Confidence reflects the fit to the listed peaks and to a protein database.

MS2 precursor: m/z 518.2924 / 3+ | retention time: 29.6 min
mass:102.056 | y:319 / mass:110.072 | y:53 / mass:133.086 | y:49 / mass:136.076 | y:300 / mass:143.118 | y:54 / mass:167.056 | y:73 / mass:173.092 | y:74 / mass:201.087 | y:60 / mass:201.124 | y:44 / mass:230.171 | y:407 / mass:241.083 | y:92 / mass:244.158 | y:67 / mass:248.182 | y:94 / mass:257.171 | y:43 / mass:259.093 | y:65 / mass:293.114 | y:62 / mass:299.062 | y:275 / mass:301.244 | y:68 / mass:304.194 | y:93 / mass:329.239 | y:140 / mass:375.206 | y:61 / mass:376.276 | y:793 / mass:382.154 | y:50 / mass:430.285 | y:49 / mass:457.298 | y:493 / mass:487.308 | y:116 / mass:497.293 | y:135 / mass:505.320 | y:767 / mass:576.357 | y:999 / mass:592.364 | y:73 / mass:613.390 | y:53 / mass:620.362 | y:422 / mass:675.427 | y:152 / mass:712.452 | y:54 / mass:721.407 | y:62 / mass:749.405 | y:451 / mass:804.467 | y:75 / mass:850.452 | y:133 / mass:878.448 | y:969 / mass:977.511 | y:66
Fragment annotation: 376.276 -> y1, 505.320 -> y2, 576.357 -> y3, 675.427 -> y4, 804.467 -> y5, 329.239 -> b1, 457.298 -> b2, 620.362 -> b3, 749.405 -> b4, 878.448 -> b5, 977.511 -> b6, 487.308 -> y2-H2O, 244.158 -> y2-H2O^2, 301.244 -> a1, 592.364 -> a3, 721.407 -> a4, 850.452 -> a5, 173.092 -> int(AE-CO), 201.087 -> int(AE), 241.083 -> int(EE-H2O), 259.093 -> int(EE), 293.114 -> int(YE), 102.056 -> Imm-E, 136.076 -> Imm-Y, 230.171 -> whole tag
Possible sequences:
  (tmt)-VQYEEVAEK(tmt) (almost certain, 99%)
Modifications: a TMT 6/10/11-plex tag on the N-terminus and a TMT 6/10/11-plex tag on K9; Calculated monoisotopic mass: 1551.8550 Da; Precursor mass error: +0.2 ppm; Intensity explained: 86%; Cleavages seen: 8 of 8; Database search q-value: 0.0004; Protein: Vacuolar protein sorting-associated protein 52 homolog (Vps52, Q8C754); Organism: Mus musculus

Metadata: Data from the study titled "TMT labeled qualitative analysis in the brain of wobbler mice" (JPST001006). Source organism: Mus musculus. Sample details: material: brain; tmt mix: wobbler and wild type; fraction: 5. Protein cleavage by trypsin. What were the spectra measured on? Q Exactive.